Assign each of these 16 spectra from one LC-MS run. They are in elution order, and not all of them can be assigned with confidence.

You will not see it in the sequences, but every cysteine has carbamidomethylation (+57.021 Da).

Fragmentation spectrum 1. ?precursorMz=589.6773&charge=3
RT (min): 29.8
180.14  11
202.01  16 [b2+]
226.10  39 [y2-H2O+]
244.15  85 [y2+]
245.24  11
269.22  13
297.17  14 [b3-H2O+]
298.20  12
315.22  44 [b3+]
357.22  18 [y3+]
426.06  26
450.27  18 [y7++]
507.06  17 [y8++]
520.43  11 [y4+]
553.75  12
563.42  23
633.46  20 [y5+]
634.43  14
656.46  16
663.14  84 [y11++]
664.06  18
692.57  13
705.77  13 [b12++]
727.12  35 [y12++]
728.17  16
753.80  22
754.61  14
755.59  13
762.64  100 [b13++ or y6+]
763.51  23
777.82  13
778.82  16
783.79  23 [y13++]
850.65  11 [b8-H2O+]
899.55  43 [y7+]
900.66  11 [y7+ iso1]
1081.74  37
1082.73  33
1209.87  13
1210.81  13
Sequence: NSLKPSKIHELYLPK - firm, 99%
Elemental formula: C82H135N21O22
Observed mass: 1766.010 Da

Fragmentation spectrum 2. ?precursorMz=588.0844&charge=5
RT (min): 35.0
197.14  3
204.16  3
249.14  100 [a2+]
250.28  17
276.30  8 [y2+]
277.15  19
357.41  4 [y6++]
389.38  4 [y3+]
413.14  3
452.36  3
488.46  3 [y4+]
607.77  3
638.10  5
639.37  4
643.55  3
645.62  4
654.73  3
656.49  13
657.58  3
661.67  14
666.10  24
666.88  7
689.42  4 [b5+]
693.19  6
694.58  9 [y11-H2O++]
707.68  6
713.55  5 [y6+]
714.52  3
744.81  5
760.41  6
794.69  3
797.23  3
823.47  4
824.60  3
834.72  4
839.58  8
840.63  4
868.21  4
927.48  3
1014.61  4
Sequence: YICDHQDALSSKLKECCDKPVLEK - good, 90%
Elemental formula: C124H202N34O42S3
Observed mass: 2935.386 Da

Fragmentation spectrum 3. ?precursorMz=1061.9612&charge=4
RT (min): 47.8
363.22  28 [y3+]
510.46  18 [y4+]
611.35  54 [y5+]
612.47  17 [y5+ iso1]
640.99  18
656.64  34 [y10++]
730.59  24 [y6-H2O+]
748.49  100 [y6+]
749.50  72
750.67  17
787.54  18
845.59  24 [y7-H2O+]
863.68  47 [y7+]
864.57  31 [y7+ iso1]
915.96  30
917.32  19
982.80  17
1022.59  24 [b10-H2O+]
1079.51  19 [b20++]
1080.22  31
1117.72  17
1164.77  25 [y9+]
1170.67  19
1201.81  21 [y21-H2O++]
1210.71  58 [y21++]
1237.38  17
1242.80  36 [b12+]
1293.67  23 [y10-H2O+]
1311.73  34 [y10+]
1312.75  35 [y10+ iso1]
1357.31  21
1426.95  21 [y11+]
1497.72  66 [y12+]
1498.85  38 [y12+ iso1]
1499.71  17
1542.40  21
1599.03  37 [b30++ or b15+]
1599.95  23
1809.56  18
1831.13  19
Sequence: TVTNAEGHTETTKEVVKSEDGSDCGDADFDWDHTFSTR - good, 90%
Elemental formula: C176H262N50O71S
Observed mass: 4243.816 Da

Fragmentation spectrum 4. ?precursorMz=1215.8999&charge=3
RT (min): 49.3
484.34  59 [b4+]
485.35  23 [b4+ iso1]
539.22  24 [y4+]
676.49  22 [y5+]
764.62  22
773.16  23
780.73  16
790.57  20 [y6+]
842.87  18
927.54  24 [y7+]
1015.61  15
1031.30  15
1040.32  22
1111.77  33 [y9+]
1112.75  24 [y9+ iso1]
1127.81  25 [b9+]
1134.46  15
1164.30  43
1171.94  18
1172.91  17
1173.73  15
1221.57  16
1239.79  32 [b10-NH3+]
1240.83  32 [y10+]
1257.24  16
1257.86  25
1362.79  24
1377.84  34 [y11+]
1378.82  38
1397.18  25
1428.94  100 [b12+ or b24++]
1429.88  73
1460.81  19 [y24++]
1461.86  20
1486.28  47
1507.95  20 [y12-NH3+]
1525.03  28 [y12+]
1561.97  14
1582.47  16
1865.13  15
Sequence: LRVDKNSWQEGDTYACVVM(+15.99)HEALHNHYTQK - good, 90%
Elemental formula: C157H237N47O50S2
Observed mass: 3644.678 Da

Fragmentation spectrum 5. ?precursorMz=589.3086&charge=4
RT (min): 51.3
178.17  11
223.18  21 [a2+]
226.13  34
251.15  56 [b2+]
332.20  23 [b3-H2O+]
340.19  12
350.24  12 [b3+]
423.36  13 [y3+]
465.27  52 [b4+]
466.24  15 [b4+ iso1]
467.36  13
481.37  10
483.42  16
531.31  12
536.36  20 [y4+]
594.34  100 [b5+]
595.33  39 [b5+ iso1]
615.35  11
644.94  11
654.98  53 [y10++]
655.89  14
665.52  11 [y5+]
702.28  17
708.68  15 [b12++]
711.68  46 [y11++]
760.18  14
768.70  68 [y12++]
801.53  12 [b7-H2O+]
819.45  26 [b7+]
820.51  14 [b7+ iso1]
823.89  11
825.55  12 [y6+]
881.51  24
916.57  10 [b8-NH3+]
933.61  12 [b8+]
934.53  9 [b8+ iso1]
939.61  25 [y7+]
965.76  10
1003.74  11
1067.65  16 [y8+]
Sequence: HLVDEPQNLIKKNCELFEK - firm, 99%
Elemental formula: C104H168N28O32S
Observed mass: 2353.205 Da

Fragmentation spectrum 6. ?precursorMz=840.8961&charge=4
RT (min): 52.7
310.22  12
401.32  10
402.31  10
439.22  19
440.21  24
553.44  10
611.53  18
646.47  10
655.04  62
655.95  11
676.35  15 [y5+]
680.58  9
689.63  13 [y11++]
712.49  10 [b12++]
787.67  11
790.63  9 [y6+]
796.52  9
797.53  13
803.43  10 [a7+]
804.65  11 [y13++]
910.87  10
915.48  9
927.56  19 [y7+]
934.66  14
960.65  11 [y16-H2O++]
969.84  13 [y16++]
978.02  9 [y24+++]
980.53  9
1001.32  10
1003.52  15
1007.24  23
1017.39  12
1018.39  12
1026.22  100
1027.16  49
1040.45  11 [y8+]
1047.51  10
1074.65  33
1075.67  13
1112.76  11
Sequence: VDKSSWQRGDTYACVVMHEALHNHYTQK - good, 90%
Elemental formula: C145H218N44O45S2
Observed mass: 3359.555 Da

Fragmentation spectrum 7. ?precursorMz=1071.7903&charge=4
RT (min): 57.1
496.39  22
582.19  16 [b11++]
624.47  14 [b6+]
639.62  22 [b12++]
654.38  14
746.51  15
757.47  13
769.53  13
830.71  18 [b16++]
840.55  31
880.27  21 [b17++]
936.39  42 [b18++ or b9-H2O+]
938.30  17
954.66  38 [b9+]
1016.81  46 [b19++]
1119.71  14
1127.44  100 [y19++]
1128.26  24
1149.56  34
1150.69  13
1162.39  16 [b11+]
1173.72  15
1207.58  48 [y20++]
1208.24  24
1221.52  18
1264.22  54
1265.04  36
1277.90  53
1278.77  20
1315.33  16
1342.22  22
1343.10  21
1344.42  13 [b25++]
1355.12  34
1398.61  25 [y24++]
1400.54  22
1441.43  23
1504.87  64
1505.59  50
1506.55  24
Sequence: KPPDADGCLHADPDLGVLCPTGCQLQDTLVKQERPVRK - good, 90%
Elemental formula: C181H299N55O59S3
Observed mass: 4283.132 Da

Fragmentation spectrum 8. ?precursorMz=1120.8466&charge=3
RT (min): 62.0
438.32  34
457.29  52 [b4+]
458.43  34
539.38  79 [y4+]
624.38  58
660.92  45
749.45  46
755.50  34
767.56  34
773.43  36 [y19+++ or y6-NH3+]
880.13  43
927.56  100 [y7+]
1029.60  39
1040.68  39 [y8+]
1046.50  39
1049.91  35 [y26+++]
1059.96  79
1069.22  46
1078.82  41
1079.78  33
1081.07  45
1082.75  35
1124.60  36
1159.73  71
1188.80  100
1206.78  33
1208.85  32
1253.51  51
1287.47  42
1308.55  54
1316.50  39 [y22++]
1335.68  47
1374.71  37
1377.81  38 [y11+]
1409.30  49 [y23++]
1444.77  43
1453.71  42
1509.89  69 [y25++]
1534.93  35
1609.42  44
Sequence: VDKNSWQEGDTYACVVMHEALHNHYTQK - good, 90%
Elemental formula: C145H214N42O47S2
Observed mass: 3359.518 Da

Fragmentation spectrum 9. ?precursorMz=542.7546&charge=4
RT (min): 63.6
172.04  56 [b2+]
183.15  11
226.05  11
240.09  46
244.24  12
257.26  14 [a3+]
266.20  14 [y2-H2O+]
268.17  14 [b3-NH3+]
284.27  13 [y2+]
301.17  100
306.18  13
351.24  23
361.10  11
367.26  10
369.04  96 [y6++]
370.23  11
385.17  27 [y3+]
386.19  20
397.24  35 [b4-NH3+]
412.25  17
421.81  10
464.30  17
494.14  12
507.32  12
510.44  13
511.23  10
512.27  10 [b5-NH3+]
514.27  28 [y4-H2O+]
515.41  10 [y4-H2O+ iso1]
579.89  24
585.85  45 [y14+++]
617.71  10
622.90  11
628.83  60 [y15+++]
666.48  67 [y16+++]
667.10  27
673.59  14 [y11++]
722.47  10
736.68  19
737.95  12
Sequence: GNLEDFFHRNSDGFFTHK - good, 90%
Elemental formula: C98H134N28O29
Observed mass: 2166.989 Da

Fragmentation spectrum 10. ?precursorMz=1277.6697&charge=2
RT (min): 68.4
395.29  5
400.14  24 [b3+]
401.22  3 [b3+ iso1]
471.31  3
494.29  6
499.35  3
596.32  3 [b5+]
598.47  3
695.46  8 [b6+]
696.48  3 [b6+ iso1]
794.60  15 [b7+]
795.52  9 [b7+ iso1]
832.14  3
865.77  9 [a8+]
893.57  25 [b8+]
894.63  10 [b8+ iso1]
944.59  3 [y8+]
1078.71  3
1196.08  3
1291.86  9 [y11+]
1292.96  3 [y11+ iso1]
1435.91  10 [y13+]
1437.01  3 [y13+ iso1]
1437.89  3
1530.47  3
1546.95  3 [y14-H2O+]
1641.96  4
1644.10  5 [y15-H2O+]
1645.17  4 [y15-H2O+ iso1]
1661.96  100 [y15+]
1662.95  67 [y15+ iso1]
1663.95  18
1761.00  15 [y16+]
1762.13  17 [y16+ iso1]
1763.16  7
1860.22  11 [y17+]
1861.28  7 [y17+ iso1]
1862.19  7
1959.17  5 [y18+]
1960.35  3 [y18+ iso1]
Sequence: YHVPVVVVPEGSPSYTQEQAVLR - good, 90%
Elemental formula: C116H180N30O35
Observed mass: 2553.325 Da

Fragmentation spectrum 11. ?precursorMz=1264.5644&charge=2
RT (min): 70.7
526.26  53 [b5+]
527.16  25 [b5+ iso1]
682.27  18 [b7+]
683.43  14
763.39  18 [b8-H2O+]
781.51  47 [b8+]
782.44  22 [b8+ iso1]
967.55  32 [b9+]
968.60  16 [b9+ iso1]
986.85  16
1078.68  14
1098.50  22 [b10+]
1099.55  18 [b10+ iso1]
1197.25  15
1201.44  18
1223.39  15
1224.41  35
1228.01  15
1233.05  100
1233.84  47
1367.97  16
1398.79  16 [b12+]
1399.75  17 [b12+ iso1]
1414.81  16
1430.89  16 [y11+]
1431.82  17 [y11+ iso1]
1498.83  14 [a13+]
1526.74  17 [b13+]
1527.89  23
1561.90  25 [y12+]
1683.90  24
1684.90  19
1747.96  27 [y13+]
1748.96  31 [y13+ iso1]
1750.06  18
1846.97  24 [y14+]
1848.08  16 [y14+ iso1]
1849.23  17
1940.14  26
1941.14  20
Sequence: HGTDDGVVWMNWQGSWYSM(+15.99)KK - fair, 75%; alternatively HGTDDGVVWM(+15.99)NWQGSWYSMKK - speculative, 15%
The doubt is over which residue is modified.
Observed mass: 2527.114 Da

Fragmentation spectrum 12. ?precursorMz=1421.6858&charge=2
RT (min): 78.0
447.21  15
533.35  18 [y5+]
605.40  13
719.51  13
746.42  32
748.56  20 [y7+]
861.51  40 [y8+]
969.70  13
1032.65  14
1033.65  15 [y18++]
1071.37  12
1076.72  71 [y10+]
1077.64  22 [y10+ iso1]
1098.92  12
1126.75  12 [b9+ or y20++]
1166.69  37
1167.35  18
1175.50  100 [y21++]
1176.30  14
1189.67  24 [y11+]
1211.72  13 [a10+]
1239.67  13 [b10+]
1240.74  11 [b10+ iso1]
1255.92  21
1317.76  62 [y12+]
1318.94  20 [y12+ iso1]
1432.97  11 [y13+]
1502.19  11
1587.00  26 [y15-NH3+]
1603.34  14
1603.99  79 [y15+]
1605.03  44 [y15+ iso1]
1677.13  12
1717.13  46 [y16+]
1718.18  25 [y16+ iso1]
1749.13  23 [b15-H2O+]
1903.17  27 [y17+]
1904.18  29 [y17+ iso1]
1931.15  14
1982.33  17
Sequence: YCGIPGEYWLGNDKISQLTNMGPTK - firm, 99%
Elemental formula: C126H192N32O39S2
Observed mass: 2841.357 Da

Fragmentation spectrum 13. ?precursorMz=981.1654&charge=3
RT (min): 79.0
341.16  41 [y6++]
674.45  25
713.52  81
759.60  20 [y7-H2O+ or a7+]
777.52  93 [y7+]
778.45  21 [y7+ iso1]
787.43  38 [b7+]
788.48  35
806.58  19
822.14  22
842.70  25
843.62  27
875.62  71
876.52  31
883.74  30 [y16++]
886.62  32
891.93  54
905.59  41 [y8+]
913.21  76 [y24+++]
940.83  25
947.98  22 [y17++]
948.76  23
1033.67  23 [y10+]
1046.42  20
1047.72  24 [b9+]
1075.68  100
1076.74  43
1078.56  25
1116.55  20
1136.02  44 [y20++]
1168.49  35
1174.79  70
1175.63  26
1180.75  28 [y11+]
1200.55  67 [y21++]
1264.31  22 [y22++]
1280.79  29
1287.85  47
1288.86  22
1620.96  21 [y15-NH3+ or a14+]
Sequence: GFPIKEDFLEQSEQLFGAKPM(+15.99)SLTGR - good, 90%
Elemental formula: C132H205N33O41S
Observed mass: 2940.474 Da

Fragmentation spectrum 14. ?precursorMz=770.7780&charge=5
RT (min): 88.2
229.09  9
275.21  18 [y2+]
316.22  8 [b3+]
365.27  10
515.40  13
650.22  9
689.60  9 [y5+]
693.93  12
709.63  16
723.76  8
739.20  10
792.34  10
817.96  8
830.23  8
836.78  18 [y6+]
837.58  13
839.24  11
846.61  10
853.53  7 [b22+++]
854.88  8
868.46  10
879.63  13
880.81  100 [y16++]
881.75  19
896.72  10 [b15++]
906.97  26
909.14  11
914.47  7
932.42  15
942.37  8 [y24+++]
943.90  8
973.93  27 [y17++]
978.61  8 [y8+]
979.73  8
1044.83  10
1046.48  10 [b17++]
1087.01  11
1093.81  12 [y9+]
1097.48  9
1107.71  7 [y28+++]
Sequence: LDSSQDGWHSWLIEHLWPQGPSTVDAAFLWDKK - good, 90%
Elemental formula: C179H253N45O51
Observed mass: 3848.854 Da

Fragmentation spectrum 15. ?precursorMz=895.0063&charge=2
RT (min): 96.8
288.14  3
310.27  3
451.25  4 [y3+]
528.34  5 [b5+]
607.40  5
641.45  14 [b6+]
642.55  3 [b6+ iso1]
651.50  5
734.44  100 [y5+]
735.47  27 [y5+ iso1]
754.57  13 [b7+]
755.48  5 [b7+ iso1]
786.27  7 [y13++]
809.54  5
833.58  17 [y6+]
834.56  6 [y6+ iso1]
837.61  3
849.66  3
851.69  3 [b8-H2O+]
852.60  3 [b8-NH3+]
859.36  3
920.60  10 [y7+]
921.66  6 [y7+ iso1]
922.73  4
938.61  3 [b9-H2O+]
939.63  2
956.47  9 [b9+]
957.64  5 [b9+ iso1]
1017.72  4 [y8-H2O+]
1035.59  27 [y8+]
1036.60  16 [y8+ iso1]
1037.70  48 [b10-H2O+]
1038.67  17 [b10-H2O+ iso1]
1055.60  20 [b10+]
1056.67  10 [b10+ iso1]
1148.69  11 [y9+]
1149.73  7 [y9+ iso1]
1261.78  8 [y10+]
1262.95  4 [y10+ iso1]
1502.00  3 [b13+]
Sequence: AFPVLLLDSVPWYLR - firm, 99%
Elemental formula: C89H133N19O20
Observed mass: 1787.998 Da

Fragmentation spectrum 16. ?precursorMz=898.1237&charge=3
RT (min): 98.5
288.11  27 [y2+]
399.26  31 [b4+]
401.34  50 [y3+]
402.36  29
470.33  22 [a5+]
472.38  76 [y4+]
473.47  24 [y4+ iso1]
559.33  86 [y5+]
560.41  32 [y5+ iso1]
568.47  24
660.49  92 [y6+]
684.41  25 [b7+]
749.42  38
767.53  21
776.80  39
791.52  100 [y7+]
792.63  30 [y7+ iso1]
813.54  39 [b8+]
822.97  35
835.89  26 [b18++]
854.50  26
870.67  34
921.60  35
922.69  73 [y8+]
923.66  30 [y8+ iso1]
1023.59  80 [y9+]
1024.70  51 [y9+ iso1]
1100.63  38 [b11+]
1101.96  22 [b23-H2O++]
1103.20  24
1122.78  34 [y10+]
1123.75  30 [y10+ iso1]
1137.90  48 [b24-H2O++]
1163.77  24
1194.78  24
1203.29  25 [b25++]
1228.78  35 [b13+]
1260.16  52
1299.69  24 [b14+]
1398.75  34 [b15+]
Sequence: AVLDVGEEGTEGAAVTAVTMMTSALLR - firm, 99%
Elemental formula: C113H194N30O41S2
Protein: Uncharacterized protein (A0AC11BDH1)
Observed mass: 2691.349 Da

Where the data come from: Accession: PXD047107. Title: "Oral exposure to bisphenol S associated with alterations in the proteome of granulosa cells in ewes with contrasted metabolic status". The sample was sourced from Ovis aries. Sample conditions: strain: Ile-de-France; material: granulosa cells from preovulatory follicles; fraction: gel band 2. The digesting enzyme was trypsin. The peptides were measured on LTQ Orbitrap Velos. Fragments were measured at unit resolution, so match them within 0.5 m/z.